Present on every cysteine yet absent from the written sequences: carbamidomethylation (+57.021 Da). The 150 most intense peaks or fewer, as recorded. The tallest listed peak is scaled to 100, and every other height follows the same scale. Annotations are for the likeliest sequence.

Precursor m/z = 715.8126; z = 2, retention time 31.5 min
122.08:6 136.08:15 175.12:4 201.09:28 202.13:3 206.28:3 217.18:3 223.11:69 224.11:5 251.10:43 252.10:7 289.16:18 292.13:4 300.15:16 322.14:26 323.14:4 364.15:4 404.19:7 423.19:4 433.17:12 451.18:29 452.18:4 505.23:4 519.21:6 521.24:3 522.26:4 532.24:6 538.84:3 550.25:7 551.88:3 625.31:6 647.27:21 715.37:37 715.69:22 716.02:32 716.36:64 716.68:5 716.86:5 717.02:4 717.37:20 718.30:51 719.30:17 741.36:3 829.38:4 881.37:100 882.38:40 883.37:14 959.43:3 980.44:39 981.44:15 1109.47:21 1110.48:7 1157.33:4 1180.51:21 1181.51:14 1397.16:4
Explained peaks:
136.08 → imm Y
175.12 → y1
201.09 → int. AE
223.11 → a2
224.11 → a2 M+1
251.10 → b2
252.10 → b2 M+1
289.16 → y2
300.15 → int. AEV
322.14 → b3
323.14 → b3 M+1
364.15 → int. YAE
404.19 → y3
423.19 → a4
433.17 → b4-H2O
451.18 → b4
452.18 → b4 M+1
519.21 → y4
522.26 → a5
532.24 → b5-H2O
550.25 → b5
647.27 → y5
718.30 → y6
719.30 → y6 M+1
881.37 → y7
882.38 → y7 M+1
980.44 → y8
1109.47 → y9
1110.48 → y9 M+1
1180.51 → y10
1181.51 → y10 M+1
Assignment: SYAEVYAQDDNR
Match probability: 0.99
PTMs: none; Elemental formula: C60H87N17O24; Precursor mass error: -0.2 ppm; Bond coverage: 10 of 11; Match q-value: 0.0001; Organism: Synechocystis sp.; Precursor neutral mass: 1429.611 Da; Stretches of unproven order: S1-Y2

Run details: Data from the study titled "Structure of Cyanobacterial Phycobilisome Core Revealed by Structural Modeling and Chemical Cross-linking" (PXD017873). Sample source (organism): Synechocystis sp. PCC 6803 substr. GT-S. Recorded for this sample: treatment: BS3 chemical cross-linking. Peptides were generated by digestion with trypsin. Instrument = Q Exactive HF.